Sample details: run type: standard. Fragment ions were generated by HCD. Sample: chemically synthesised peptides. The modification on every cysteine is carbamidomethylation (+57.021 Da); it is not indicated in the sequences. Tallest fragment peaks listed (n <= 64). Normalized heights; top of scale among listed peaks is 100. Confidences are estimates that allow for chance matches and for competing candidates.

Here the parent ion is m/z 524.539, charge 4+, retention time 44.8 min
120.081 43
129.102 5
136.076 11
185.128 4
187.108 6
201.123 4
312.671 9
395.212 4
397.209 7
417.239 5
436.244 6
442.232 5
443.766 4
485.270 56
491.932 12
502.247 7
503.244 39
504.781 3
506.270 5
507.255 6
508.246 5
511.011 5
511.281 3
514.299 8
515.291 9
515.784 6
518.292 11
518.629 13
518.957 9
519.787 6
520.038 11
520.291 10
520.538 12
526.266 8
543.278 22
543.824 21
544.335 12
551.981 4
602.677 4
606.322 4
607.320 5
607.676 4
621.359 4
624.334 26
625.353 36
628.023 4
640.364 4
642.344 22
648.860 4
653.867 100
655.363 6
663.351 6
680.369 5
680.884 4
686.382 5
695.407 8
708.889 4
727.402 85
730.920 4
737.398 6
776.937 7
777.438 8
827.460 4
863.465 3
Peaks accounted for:
| m/z | ion |
|---|---|
| 443.766 | y7^2+ |
| 543.824 | y9^2+ +SI |
| 625.353 | y10^2+ +Y |
| 417.239 | y10^3+ |
| 653.867 | y11^2+ +G |
| 436.244 | y11^3+ |
| 727.402 | y12^2+ +F |
| 485.270 | y12^3+ |
| 776.937 | y13^2+ +V |
| 518.292 | y13^3+ |
| 827.460 | y14^2+ +T |
| 551.981 | y14^3+ |
| 442.232 | b4 |
| 543.278 | b5 +T |
| 642.344 | b6 +V |
| 129.102 | y1-H2O |
| 624.334 | b6-H2O |
| 520.038 | parent-H2O^4+ |
| 201.123 | VT internal |
| 120.081 | imm F |
| 136.076 | imm Y |
| 518.629 | y13^3+ 13C |
| 520.291 | parent-H2O^4+ 13C |
| 520.538 | parent-H2O^4+ 13C2 |
| 777.438 | y13^2+ 13C |
Peptide: QVDVTVFGYSIVIHRAYK
Match confidence: 90%
Competing matches: none
Formula: C98H151N25O26 | Cleavages seen: 7 of 17